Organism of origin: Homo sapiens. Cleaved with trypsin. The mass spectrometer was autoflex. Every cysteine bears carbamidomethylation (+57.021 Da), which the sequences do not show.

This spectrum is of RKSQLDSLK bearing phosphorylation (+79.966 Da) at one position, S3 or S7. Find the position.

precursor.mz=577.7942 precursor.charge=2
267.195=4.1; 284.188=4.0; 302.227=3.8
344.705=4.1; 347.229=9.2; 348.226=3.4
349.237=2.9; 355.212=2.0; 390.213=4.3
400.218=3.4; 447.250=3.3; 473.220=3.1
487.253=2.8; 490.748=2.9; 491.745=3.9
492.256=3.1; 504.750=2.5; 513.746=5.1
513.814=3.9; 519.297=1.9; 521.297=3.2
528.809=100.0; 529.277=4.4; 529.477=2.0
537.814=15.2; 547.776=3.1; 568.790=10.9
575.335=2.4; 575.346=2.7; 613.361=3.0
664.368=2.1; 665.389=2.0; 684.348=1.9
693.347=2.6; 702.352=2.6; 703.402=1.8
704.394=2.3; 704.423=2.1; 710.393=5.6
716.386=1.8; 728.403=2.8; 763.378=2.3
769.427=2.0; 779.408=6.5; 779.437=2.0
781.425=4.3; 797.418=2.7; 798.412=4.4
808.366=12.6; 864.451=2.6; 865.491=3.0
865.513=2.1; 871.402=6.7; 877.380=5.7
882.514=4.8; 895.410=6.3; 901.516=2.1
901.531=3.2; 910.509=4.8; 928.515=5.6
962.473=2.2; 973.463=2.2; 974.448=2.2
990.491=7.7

S3 fits y3 at 347.229, b5 at 693.347 and b6 at 808.366; the alternative, S7, fails to. Site = S3; peptide = RKS[Phospho]QLDSLK.

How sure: high
Fragment matches: b2-H2O (267.195), y3 (347.229), y8-H2O²⁺ (490.748), b8²⁺ (504.750), prec-H3PO4²⁺ (528.809), prec-H2O²⁺ (568.790), y5 (575.335), b5 (693.347), y6 (703.402), b6-H3PO4 (710.393), b7-H3PO4 (797.418), b6 (808.366), b7 (895.410), b8-H3PO4 (910.509), b8-H2O (990.491)